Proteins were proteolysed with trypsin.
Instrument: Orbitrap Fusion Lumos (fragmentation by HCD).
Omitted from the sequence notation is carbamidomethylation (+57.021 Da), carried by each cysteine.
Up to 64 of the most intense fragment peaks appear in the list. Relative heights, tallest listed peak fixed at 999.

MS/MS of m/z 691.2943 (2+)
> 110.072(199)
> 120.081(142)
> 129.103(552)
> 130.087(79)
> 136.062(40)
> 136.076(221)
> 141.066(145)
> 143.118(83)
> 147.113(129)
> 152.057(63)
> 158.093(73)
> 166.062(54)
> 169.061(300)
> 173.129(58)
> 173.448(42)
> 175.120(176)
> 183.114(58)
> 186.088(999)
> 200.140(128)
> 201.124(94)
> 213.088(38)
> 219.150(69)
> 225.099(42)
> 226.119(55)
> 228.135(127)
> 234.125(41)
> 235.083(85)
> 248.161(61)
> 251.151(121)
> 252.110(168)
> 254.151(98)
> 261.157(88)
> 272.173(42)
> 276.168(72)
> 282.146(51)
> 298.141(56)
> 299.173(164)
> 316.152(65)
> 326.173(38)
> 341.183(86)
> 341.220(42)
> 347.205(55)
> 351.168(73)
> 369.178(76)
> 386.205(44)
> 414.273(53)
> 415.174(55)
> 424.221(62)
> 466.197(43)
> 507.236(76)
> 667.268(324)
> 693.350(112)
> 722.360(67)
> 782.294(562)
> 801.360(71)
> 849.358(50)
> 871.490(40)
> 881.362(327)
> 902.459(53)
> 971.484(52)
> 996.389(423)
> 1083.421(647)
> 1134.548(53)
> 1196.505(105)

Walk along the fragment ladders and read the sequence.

Precursor m/z = 691.2943, charge = 2+, neutral mass = 1380.574 Da.

y ions in order from the C-terminus, measured from water plus a proton (19.018):
y1 175.120: +156.102 = R
y2 276.168: +101.048 = T
y3 347.205: +71.037 = A
y4 507.236: +160.031 = C(+57.02)
y5 667.268: +160.032 = C(+57.02)
y6 782.294: +115.026 = D
y7 881.362: +99.068 = V
y8 996.389: +115.027 = D
y9 1083.421: +87.032 = S
y10 1196.505: +113.084 = L/I
From the last y ion to the intact peptide (MH+): 185.08 = a gap, perhaps A + N, or G + Q

b ladder as read from the N-terminus, with a proton (1.007) as the base:
b2 186.088: +185.081 = a gap, perhaps A + N, or G + Q
b3 299.173: +113.085 = L/I
b4 386.205: +87.032 = S

So far the sequence reads [185.081]LSDVDCCATR, with masses in place of the unread parts. Leu and Ile weigh the same, so both are written L.

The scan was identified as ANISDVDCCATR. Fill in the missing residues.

185.081 Da is AN, whose residues add up to 185.080.
The whole peptide comes to 1380.576 Da, against 1380.574 measured.

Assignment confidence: very high
Matched peaks: 158.093: a2, 169.061: b2-NH3, 173.129: IS-CO internal, 175.120: y1, 183.114: IS-H2O internal, 186.088: b2, 200.140: NI-CO internal, 201.124: IS internal, 228.135: NI internal, 276.168: y2, 282.146: b3-NH3, 298.141: ISD-H2O internal, 299.173: b3, 316.152: ISD internal, 347.205: y3, 369.178: b4-NH3, 386.205: b4, 507.236: y4, 667.268: y5, 782.294: y6, 881.362: y7, 996.389: y8, 1083.421: y9, 1196.505: y10